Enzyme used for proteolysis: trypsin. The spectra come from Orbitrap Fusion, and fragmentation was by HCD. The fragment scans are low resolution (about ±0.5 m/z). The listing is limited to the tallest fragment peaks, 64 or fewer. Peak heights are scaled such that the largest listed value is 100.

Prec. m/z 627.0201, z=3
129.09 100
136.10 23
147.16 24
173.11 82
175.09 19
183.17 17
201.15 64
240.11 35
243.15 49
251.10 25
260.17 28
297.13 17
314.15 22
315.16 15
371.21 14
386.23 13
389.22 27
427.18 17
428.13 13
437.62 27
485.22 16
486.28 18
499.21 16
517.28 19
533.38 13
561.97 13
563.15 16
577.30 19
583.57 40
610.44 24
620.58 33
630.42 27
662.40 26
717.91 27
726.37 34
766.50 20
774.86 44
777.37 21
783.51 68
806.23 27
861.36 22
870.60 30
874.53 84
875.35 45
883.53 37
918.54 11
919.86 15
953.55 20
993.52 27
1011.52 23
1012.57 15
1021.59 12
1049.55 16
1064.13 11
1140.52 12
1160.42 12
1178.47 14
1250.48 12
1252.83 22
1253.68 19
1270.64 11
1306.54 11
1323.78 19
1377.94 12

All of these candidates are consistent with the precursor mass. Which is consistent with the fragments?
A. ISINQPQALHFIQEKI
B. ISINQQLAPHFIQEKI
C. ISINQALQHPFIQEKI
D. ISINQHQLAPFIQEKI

It's C: ISINQALQHPFIQEKI.

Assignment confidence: near certain
Fragment assignments: 874.53 = y7, 173.11 = a2, 783.51 = y13^2+, 201.15 = b2, 243.15 = y2-17, 875.35 = y7 isotope, 583.57 = b15^3+, 883.53 = y15^2+, 726.37 = y12^2+, 260.17 = y2, 630.42 = y5, 389.22 = y3, 662.40 = y11^2+, 1011.52 = y8, 1252.83 = y10, 314.15 = b3, 777.37 = y6, 517.28 = y4, 1323.78 = y11, 1253.68 = y10 isotope, 183.17 = b2-18, 1012.57 = y8 isotope, 371.21 = y3-18